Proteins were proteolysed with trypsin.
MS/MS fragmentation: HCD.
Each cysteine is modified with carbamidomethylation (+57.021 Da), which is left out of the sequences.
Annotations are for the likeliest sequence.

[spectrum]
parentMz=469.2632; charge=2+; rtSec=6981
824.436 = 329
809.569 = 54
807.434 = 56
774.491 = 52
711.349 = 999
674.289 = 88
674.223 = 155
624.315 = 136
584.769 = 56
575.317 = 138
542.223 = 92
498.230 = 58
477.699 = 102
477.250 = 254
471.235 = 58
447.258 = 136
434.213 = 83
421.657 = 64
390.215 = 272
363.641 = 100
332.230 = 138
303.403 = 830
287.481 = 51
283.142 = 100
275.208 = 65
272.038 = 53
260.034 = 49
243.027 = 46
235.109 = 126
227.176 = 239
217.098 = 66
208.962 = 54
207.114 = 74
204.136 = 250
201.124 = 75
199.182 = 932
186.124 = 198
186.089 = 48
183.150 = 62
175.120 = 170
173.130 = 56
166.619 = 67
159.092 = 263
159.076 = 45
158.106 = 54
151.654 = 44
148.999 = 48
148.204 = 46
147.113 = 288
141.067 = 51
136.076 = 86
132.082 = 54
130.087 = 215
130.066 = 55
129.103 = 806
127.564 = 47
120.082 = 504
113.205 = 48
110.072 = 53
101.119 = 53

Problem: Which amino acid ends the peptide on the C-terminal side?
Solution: Lysine (K).

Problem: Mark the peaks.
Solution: 147.113 = y1; 204.136 = y2; 390.215 = y3; 477.250 = y4; 624.315 = y5; 711.349 = y6; 824.436 = y7; 227.176 = b2; 129.103 = y1-H2O; 130.087 = y1-NH3; 186.124 = y2-H2O; 199.182 = a2; 173.130 = LS-CO internal; 201.124 = LS internal; 207.114 = SF-CO internal; 217.098 = SF-H2O internal; 235.109 = SF internal; 120.082 = immonium F; 159.092 = immonium W

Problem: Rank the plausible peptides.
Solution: {"LLSFSWGK": "firm, 99%"}

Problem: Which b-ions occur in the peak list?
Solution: b2.

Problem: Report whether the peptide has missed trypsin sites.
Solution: It has none.

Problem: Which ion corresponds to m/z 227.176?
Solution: The annotation at m/z 227.176 is b2, which stands for the first 2 residues (LL), charge 1+.

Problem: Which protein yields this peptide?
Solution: GEO09046p1 (BcDNA:LP02725, Q8MS99), residues 117 to 124.